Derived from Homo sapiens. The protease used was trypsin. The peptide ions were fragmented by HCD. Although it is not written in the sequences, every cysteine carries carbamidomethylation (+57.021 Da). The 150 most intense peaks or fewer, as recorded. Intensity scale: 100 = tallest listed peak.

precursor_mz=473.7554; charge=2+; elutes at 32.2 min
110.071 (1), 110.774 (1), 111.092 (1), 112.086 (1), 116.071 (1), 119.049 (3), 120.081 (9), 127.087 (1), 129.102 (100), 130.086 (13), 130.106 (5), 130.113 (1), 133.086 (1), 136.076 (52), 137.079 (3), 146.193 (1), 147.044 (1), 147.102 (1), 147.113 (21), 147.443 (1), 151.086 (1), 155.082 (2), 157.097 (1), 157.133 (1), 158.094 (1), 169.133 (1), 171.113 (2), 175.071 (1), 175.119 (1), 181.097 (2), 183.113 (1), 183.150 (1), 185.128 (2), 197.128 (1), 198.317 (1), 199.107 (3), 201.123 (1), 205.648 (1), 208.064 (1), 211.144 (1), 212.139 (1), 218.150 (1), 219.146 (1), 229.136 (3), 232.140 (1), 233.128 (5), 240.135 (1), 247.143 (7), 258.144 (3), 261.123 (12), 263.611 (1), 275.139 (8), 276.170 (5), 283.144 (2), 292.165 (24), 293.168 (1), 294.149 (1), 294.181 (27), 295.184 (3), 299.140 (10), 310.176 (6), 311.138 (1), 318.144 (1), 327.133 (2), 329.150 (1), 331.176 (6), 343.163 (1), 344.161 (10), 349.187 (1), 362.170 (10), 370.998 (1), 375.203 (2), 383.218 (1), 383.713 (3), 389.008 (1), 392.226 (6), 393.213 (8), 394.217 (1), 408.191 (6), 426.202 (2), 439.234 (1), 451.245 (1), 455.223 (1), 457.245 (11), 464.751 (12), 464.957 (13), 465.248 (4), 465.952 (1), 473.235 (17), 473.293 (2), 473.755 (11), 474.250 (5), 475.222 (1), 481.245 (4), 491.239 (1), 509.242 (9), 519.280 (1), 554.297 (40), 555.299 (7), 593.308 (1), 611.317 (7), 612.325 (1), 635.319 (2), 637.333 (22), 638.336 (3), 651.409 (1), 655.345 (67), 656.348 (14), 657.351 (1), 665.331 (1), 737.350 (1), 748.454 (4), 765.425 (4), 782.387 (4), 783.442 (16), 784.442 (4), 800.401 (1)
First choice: YKTPYFK (prob. 0.99)
Modified residues: none
Molecular formula: C48H67N9O11
Monoisotopic mass: 945.4960 Da
Precursor error: +0.3 ppm
Protein's organism: Homo sapiens
Order not fixed by the main ion series: none
What each peak is: 129.102 is y1-18 | 655.345 is y5 | 136.076 is Imm-Y | 554.297 is y4 | 294.181 is y2 | 292.165 is b2 | 637.333 is y5-18 | 147.113 is y1 | 783.442 is y6 | 656.348 is y5+i | 130.086 is y1-17 | 261.123 is internal PY | 464.751 is precursor-18^2 | 457.245 is y3 | 473.755 is precursor^2 | 362.170 is internal TPY | 344.161 is internal TPY-18 | 509.242 is internal TPYF | 120.081 is Imm-F | 275.139 is b2-17 | 393.213 is b3 | 555.299 is y4+i | 408.191 is internal PYF | 392.226 is y6^2 | 233.128 is internal PY-28 | 130.106 is y1-18+i | 276.170 is y2-18 | 765.425 is y6-18 | 784.442 is y6+i | 782.387 is b6-18 | 383.713 is y6-17^2 | 199.107 is internal TP | 638.336 is y5-18+i | 295.184 is y2+i | 137.079 is Imm-Y+i | 283.144 is internal YF-28 | 375.203 is b3-18 | 635.319 is b5-18 | 171.113 is internal TP-28 | 181.097 is internal TP-18 | 383.218 is y6-18^2 | 293.168 is b2+i | 439.234 is y3-18 | 311.138 is internal YF | 800.401 is b6 | 394.217 is b3+i | 657.351 is y5+2i